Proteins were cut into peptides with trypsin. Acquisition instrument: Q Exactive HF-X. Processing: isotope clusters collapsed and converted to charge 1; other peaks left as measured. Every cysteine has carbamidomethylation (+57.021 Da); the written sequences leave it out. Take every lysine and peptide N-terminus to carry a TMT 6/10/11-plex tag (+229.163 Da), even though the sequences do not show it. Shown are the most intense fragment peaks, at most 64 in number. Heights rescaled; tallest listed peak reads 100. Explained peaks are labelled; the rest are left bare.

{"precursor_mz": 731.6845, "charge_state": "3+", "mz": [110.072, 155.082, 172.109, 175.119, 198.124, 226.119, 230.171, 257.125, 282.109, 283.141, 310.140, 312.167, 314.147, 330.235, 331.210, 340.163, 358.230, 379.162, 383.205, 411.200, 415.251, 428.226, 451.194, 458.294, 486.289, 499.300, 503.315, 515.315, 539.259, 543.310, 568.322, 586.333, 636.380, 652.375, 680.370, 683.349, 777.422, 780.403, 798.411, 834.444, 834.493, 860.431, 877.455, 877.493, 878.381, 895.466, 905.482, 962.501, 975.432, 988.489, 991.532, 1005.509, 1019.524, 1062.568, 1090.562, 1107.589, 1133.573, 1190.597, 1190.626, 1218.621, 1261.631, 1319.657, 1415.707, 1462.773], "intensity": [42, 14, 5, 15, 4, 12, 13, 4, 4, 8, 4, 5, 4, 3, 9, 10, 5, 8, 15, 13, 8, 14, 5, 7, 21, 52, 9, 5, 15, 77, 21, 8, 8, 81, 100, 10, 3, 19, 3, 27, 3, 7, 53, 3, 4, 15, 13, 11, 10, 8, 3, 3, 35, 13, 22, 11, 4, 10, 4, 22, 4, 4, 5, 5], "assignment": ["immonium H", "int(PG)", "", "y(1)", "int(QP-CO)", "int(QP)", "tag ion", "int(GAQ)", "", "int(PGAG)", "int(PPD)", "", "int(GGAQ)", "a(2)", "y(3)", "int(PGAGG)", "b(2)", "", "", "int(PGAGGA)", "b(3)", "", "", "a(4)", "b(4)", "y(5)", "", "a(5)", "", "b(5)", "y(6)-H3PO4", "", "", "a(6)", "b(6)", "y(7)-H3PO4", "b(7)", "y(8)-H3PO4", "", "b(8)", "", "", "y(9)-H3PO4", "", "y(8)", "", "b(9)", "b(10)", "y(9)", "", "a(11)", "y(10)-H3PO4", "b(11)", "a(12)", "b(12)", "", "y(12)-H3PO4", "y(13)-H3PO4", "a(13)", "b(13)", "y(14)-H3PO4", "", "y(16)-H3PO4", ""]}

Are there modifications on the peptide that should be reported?
Yes, it carries phosphorylation on S17.

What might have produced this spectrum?
GAGAGHPGAGGAQPPDS[+79.9663]PAGVR
Reliability: 99%

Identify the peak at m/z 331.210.
At m/z 331.210 the ion is y(3), which denotes the last 3 residues (GVR), charge 1+.